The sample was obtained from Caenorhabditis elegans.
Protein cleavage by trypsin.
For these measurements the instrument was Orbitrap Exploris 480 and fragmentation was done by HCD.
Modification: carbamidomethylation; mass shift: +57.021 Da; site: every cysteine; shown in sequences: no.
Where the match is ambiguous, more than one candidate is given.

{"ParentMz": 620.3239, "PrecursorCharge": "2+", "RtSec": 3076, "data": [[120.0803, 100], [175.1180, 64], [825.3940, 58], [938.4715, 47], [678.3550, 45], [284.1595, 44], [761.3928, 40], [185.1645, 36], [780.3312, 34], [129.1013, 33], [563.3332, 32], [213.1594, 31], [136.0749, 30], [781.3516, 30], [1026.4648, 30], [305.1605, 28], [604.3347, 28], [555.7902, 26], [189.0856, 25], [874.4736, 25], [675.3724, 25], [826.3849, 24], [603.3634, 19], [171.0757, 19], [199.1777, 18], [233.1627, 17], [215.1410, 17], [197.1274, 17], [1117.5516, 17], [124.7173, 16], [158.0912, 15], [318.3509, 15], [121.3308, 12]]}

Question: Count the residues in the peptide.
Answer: A total of 10 residues.

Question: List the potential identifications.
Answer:
* STLLM[+15.9949]DLQFR (prob. 99%)

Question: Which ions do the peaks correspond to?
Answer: {"120.0803": "imm(F)", "175.1180": "y(1)", "825.3940": "y(6)", "938.4715": "y(7)", "678.3550": "y(5)", "284.1595": "b(3)-H2O", "761.3928": "y(6)-CH4SO", "563.3332": "y(4)", "305.1605": "y(2)-NH3", "189.0856": "b(2)", "874.4736": "y(7)-CH4SO", "171.0757": "b(2)-H2O", "158.0912": "y(1)-NH3"}